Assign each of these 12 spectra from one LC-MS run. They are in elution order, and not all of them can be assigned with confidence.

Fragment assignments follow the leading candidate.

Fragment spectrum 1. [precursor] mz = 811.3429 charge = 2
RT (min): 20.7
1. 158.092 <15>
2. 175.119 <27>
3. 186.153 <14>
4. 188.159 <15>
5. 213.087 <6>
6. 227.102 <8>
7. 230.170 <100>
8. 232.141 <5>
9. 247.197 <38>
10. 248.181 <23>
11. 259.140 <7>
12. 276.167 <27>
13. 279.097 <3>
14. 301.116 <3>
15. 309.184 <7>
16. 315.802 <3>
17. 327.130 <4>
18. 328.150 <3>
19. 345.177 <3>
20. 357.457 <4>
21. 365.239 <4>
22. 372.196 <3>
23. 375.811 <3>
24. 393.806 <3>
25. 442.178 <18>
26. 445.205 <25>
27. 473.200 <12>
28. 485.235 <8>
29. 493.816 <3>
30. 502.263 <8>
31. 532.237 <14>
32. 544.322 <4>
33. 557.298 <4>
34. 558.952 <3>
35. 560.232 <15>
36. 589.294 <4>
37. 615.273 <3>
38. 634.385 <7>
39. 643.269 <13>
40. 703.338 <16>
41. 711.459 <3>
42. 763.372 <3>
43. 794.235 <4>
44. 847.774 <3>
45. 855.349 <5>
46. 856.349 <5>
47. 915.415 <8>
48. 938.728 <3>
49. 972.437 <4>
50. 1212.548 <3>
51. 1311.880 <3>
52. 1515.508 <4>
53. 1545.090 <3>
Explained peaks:
230.17: cleaved tag
175.12: y_1
276.17: y_2
703.34: y_6
560.23: b_2
158.09: y_1-NH3
532.24: a_2
643.27: b_3-CH4SO
485.24: y_4-NH3
915.42: y_8
502.26: y_4
259.14: y_2-NH3
855.35: b_5-CH4SO
327.13: int(PDN)
589.29: y_5
365.24: a_1
328.15: int(PET)
Ranking:
1. [TMT6plex]-YS[Phospho]M[Oxidation]PDNSPETR, 65%
2. [TMT6plex]-Y[Phospho]SM[Oxidation]PDNSPETR, 30%
Taxon: Homo sapiens
Precursor neutral mass: 1620.671 Da

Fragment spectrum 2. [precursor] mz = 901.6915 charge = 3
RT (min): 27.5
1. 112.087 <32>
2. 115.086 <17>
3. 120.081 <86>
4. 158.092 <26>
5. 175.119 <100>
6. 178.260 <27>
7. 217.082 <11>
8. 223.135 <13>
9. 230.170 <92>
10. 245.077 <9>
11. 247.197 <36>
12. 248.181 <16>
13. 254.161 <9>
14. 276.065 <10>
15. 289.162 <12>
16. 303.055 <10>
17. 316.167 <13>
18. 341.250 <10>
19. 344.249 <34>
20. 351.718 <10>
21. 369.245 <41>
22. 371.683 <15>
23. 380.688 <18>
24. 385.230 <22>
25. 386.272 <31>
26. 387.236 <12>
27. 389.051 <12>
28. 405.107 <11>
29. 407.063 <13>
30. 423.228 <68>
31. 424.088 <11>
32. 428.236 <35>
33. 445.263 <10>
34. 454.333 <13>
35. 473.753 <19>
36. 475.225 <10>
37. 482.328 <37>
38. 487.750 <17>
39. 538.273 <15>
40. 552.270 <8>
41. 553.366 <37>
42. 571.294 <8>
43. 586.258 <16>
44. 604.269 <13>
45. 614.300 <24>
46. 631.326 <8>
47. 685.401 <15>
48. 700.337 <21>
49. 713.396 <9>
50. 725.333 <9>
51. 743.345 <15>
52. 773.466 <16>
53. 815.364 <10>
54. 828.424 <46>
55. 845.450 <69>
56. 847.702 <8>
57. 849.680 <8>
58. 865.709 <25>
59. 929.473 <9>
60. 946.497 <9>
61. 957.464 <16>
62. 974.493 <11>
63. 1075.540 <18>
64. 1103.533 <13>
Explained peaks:
175.12: y_1
230.17: cleaved tag
120.08: immonium F
845.45: b_5
423.23: b_5 2+
828.42: b_5-NH3
482.33: b_2-NH3
553.37: b_3-NH3
428.24: y_4-NH3
112.09: immonium R-NH3
386.27: b_1
158.09: y_1-NH3
614.30: y_6-NH3
1075.54: a_7
380.69: y_7 2+
487.75: b_6 2+
957.46: b_6-NH3
371.68: y_7-H2O 2+
743.35: y_7-NH3
316.17: y_6 2+
1103.53: b_7
223.14: y_4 2+
974.49: b_6
405.11: int(C[Carbamidomethyl]DE)
217.08: int(DE-CO)
445.26: y_4
276.07: int(C[Carbamidomethyl]D)
245.08: int(DE)
713.40: b_4-NH3
946.50: a_6
631.33: y_6
552.27: b_7 2+
Ranking:
1. [TMT6plex]-RIAC[Carbamidomethyl]DEEFS[Phospho]DS[Phospho]EDEGEGGRR, 90%
Share of listed intensity explained: 64%
Taxon: Homo sapiens
Precursor neutral mass: 2702.053 Da
Residues whose order the peaks leave open: I2-D5, F8-D13, G15-E16, G17-R19

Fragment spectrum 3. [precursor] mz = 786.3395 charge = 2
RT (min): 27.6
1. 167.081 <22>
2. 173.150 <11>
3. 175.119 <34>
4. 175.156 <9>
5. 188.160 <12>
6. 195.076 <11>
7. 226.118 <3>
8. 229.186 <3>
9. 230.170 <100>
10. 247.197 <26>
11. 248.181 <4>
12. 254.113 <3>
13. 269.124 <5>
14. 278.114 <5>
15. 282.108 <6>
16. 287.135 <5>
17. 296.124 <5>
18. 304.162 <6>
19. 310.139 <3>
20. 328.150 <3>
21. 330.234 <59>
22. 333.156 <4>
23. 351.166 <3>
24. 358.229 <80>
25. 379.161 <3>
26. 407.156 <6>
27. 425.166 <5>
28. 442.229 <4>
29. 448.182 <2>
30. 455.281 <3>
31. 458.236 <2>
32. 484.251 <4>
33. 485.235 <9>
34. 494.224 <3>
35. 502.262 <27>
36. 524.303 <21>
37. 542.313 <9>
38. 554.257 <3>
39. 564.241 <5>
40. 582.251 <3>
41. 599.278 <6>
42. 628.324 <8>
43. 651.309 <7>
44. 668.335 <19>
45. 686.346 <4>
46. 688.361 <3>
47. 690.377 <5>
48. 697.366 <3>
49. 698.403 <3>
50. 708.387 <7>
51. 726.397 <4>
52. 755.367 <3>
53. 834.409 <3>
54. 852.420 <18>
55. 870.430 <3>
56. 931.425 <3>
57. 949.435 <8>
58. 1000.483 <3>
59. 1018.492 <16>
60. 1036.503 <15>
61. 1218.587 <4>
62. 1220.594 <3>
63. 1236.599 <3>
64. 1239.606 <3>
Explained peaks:
230.17: cleaved tag
358.23: b_1
330.23: a_1
175.12: y_1
502.26: y_4
524.30: b_3-H3PO4
668.34: y_6-H3PO4
852.42: y_8-H3PO4
485.24: y_4-NH3
708.39: b_5-H3PO4
304.16: y_2
287.14: y_2-NH3
484.25: y_4-H2O
755.37: y_7-H3PO4
310.14: int(PTE-H2O)
328.15: int(PTE)
455.28: b_2
Ranking:
1. [TMT6plex]-QPS[Phospho]PSPS[Phospho]PTER, 80%
2. [TMT6plex]-QPS[Phospho]PS[Phospho]PSPTER, 15%
Taxon: Homo sapiens
Precursor neutral mass: 1570.664 Da

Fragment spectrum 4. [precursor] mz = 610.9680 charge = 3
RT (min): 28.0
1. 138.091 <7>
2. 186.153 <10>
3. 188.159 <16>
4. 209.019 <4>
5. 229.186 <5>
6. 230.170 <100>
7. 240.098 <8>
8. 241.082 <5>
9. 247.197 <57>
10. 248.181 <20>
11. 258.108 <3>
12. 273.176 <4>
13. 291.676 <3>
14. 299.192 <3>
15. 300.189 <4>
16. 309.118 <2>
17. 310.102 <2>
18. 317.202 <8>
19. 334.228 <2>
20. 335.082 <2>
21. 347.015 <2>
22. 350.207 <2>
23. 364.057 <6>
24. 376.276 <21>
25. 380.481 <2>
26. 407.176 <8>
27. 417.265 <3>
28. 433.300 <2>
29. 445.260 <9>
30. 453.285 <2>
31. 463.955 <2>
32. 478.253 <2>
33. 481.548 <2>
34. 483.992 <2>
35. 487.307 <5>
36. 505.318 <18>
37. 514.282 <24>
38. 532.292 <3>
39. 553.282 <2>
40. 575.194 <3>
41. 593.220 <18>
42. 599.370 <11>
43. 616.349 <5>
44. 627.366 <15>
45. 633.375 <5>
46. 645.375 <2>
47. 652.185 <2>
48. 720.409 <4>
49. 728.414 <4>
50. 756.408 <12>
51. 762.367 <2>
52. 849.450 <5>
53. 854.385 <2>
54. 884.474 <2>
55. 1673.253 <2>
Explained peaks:
230.17: cleaved tag
514.28: b_3-H3PO4
376.28: y_1
505.32: y_2
627.37: b_4-H3PO4
756.41: b_5-H3PO4
445.26: b_2
317.20: b_1
487.31: y_2-H2O
633.38: y_3
616.35: y_3-NH3
849.45: y_5
720.41: y_4
417.27: a_2
884.47: b_6-H3PO4
854.39: b_5
Ranking:
1. [TMT6plex]-SQS[Phospho]IEQESQEK[TMT6plex], 99%
Share of listed intensity explained: 50%
Taxon: Homo sapiens
Precursor neutral mass: 1829.882 Da
Residues whose order the peaks leave open: S3-E5

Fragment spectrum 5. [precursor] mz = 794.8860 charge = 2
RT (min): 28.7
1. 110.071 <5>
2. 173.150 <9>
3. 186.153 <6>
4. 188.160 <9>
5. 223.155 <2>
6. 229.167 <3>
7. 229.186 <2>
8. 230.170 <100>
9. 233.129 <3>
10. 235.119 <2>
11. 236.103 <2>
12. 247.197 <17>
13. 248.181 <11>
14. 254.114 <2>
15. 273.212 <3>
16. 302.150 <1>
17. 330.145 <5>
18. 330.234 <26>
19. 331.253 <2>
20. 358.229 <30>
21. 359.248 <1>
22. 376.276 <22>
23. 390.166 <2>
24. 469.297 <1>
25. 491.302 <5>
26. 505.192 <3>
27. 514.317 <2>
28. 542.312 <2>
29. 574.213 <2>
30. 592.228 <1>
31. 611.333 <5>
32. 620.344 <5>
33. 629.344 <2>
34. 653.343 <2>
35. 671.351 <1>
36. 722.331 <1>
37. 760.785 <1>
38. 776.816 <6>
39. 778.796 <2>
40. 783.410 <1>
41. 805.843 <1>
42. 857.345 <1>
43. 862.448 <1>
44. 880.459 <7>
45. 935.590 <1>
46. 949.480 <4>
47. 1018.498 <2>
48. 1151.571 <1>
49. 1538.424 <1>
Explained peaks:
230.17: cleaved tag
358.23: b_1
330.23: a_1
376.28: y_1
880.46: y_5
620.34: y_3
611.33: b_4-H3PO4
491.30: y_2
949.48: y_6-H3PO4
505.19: int(PYED)
542.31: b_3
514.32: a_3
390.17: int(PYE)
783.41: y_4
359.25: y_1-NH3
862.45: y_5-H2O
Ranking:
1. [TMT6plex]-QPSS[Phospho]PYEDK[TMT6plex], 99%
Share of listed intensity explained: 66%
Taxon: Homo sapiens
Precursor neutral mass: 1587.757 Da
Residues whose order the peaks leave open: P2-S3

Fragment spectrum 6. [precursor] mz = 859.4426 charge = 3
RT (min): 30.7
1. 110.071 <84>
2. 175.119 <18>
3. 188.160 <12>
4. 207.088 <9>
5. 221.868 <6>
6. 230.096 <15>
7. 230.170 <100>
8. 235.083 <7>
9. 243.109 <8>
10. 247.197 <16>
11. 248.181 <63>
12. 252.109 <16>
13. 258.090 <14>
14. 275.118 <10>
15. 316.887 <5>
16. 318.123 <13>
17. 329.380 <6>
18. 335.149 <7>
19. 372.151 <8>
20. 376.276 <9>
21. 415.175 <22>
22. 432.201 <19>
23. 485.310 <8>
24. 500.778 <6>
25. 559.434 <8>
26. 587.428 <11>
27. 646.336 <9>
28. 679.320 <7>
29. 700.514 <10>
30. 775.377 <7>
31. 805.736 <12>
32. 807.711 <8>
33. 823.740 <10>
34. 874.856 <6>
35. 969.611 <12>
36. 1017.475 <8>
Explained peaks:
230.17: cleaved tag
110.07: immonium H
415.18: y_3-NH3
432.20: y_3
175.12: y_1
252.11: int(NH)
230.10: int(PC[Carbamidomethyl]-CO)
258.09: int(PC[Carbamidomethyl])
318.12: y_2-NH3
969.61: b_5-H3PO4
587.43: b_1
700.51: b_2
646.34: y_5
1017.48: y_8
372.15: int(NQE)
559.43: a_1
243.11: int(NQ)
485.31: b_5-H3PO4 2+
335.15: y_2
775.38: y_6
Ranking:
1. [TMT6plex]-K[TMT6plex]LS[Phospho]AELAGNHNQELTPC[Carbamidomethyl]R, 99%
Share of listed intensity explained: 68%
Taxon: Homo sapiens
Precursor neutral mass: 2575.306 Da
Residues whose order the peaks leave open: S3-H10, N11-Q12, L14-T15

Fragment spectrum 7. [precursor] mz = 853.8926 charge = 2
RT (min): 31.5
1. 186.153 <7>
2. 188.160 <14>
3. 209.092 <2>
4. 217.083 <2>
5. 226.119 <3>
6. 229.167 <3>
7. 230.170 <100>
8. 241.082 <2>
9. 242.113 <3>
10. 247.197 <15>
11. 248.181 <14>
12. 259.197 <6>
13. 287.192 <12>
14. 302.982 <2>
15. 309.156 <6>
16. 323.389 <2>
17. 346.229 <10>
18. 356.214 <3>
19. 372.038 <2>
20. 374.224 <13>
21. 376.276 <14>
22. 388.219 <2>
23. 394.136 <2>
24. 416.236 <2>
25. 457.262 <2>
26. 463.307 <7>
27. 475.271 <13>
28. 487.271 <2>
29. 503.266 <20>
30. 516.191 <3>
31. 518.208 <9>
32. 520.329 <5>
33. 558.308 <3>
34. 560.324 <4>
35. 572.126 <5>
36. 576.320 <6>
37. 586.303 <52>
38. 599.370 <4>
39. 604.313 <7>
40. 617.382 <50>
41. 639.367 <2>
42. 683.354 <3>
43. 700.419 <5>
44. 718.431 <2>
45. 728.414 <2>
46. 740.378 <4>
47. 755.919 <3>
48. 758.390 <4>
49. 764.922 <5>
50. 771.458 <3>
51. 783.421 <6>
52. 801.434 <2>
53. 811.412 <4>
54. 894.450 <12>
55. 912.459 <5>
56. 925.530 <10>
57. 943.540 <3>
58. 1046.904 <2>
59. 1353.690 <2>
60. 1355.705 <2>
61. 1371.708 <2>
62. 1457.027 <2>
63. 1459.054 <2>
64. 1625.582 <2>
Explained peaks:
230.17: cleaved tag
586.30: b_4-H3PO4
617.38: y_4
503.27: b_3
376.28: y_1
374.22: b_2
475.27: a_3
287.19: b_1
925.53: y_8-H3PO4
346.23: a_2
463.31: y_2
259.20: a_1
700.42: y_5-H3PO4
520.33: y_3
740.38: b_6-H3PO4
599.37: y_4-H2O
811.41: b_7-H3PO4
356.21: b_2-H2O
683.35: b_5-H3PO4
771.46: y_6-H3PO4
242.11: int(PGS)
226.12: int(PGA)
217.08: int(SE)
Ranking:
1. [TMT6plex]-GSET[Phospho]PGAT[Phospho]PGSK[TMT6plex], 99%
Share of listed intensity explained: 66%
Taxon: Homo sapiens
Precursor neutral mass: 1705.771 Da
Residues whose order the peaks leave open: T4-T8

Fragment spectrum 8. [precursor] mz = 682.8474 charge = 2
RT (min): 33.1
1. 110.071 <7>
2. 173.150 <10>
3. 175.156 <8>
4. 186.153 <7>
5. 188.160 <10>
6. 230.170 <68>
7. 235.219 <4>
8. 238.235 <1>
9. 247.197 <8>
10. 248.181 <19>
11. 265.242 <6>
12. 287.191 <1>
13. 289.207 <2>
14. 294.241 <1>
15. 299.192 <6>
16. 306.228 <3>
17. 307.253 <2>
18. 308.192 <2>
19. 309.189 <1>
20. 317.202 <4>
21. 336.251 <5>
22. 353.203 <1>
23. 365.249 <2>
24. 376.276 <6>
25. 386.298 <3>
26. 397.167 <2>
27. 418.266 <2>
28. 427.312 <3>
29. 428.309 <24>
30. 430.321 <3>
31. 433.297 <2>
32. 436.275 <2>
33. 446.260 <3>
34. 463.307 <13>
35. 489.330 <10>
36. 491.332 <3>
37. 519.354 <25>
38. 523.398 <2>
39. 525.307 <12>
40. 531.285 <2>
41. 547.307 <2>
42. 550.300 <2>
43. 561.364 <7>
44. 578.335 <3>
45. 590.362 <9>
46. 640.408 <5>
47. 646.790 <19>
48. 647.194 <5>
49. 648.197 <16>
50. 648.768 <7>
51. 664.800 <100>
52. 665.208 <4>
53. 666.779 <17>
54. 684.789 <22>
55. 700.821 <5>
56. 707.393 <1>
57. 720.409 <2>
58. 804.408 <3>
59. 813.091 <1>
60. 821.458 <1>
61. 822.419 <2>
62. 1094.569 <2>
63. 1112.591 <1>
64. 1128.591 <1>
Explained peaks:
230.17: cleaved tag
463.31: y_2
376.28: y_1
578.34: y_3
446.26: b_2-H3PO4
804.41: b_6-H3PO4
720.41: y_5
547.31: b_3-H3PO4
397.17: b_1
821.46: y_6
Ranking:
1. [TMT6plex]-S[Phospho]FTAADSK[TMT6plex], 85%
Share of listed intensity explained: 19%
Taxon: Homo sapiens
Precursor neutral mass: 1363.680 Da
Residues whose order the peaks leave open: none

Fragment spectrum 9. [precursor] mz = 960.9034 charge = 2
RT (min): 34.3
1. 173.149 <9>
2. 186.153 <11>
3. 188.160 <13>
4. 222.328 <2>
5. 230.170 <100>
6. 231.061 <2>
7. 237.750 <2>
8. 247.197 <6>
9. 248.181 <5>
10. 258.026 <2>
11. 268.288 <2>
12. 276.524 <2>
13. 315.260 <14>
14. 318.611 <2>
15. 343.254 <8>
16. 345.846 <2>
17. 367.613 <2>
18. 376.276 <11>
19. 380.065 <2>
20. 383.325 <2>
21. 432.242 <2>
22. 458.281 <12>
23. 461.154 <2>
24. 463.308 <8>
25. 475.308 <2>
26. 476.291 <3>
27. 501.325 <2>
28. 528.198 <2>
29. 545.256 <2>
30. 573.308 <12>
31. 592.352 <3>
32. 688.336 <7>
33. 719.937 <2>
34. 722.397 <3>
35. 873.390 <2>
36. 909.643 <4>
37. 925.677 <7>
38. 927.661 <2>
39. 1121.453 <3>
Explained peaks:
230.17: cleaved tag
315.26: a_1
458.28: b_2
573.31: b_3
376.28: y_1
463.31: y_2
343.25: b_1
688.34: b_4
592.35: y_3
461.15: int(DEES)
Ranking:
1. [TMT6plex]-LDDDS[Phospho]DDDEESK[TMT6plex], 99%
Share of listed intensity explained: 64%
Taxon: Homo sapiens
Precursor neutral mass: 1919.792 Da
Residues whose order the peaks leave open: S5-E9

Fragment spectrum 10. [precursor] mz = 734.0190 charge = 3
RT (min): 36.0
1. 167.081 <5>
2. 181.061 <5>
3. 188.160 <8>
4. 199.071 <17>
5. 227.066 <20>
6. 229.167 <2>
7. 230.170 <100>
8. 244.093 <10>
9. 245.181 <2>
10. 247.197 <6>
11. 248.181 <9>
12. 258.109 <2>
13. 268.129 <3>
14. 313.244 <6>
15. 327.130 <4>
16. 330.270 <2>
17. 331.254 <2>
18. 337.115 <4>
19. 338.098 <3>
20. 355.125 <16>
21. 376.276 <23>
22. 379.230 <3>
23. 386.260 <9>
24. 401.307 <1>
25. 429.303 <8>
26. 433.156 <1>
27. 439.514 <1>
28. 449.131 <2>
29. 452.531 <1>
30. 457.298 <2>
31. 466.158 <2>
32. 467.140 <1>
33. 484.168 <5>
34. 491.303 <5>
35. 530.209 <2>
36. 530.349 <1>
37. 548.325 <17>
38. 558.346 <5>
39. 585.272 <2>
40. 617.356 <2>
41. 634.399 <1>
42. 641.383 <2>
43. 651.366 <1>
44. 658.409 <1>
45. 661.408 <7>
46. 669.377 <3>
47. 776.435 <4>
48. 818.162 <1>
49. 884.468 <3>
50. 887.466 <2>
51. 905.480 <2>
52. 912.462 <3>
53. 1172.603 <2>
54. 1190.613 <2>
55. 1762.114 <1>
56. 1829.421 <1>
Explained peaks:
230.17: cleaved tag
376.28: y_1
227.07: b_2-H3PO4
548.33: y_3
355.13: b_3-H3PO4
661.41: y_4
484.17: b_4-H3PO4
558.35: int(EAK[TMT6plex])
491.30: y_2
776.44: y_5
912.46: b_6-H3PO4
1190.61: y_9
1172.60: y_9-H2O
530.21: int(PSTED)
905.48: y_6
887.47: y_6-H2O
433.16: int(STED)
Ranking:
1. [Acetyl]-S[Phospho]DQEAK[TMT6plex]PSTEDLGDK[TMT6plex], 99%
Share of listed intensity explained: 61%
Taxon: Homo sapiens
Precursor neutral mass: 2199.035 Da
Residues whose order the peaks leave open: S1-K6, P7-T9

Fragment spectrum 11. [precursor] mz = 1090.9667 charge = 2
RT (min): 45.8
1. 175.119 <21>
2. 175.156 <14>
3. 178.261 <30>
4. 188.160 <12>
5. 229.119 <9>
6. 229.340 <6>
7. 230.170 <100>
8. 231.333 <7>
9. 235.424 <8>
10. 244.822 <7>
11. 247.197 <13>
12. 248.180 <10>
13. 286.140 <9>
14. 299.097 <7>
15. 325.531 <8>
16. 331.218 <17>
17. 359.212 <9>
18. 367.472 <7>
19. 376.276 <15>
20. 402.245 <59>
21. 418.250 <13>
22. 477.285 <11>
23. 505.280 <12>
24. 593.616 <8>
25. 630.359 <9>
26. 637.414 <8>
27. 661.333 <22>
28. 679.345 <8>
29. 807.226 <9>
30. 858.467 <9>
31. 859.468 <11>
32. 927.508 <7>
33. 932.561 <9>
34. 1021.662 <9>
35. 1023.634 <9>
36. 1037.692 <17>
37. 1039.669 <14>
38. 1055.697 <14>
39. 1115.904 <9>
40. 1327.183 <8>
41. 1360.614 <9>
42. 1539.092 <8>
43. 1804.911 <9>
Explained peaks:
230.17: cleaved tag
402.25: y_4
661.33: b_5-H3PO4
175.12: y_1
331.22: b_1
418.25: b_2
505.28: b_3
477.29: a_3
286.14: int(IDG)
630.36: y_6
858.47: y_8
Ranking:
1. [TMT6plex]-TSSSS[Phospho]PANS[Phospho]DVEIDGIGR, 55%
2. [TMT6plex]-TSSS[Phospho]SPANS[Phospho]DVEIDGIGR, 30%
Taxon: Homo sapiens
Precursor neutral mass: 2179.919 Da

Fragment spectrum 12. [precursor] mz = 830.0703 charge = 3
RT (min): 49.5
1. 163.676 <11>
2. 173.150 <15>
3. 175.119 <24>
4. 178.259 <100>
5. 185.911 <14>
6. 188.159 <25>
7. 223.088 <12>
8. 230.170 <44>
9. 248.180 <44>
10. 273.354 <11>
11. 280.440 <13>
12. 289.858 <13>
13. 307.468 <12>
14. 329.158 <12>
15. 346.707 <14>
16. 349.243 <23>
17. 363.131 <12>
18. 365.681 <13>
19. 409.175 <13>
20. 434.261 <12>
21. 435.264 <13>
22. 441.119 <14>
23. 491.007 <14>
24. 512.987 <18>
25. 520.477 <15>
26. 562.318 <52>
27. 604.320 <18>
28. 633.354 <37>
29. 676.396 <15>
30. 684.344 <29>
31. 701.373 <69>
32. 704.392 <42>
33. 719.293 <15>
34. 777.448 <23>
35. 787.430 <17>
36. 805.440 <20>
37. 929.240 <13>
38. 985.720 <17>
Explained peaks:
701.37: y_6
562.32: b_3
230.17: cleaved tag
704.39: b_5
633.35: b_4
684.34: y_6-NH3
175.12: y_1
349.24: a_1
777.45: a_6
805.44: b_6
604.32: y_5
787.43: b_6-H2O
676.40: a_5
434.26: b_2
Ranking:
1. [TMT6plex]-FGQAATM[Oxidation]EGIGAIGGT[Phospho]PPAFNR, 90%
Share of listed intensity explained: 48%
Taxon: Homo sapiens
Precursor neutral mass: 2487.189 Da
Residues whose order the peaks leave open: F1-G2, M7-T16, P18-N21

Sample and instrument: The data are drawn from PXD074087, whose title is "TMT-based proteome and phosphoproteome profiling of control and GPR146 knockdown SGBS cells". Source species: Homo sapiens. Experimental condition: strain: SGBS; material: preadipocyte cells; extract: TiO2-enriched phosphopeptides; multiplexed conditions: control and GPR146 knockdown, 3 replicates each. Enzymatic digestion was performed using trypsin. Instrument = Orbitrap Fusion Lumos; fragmentation = HCD.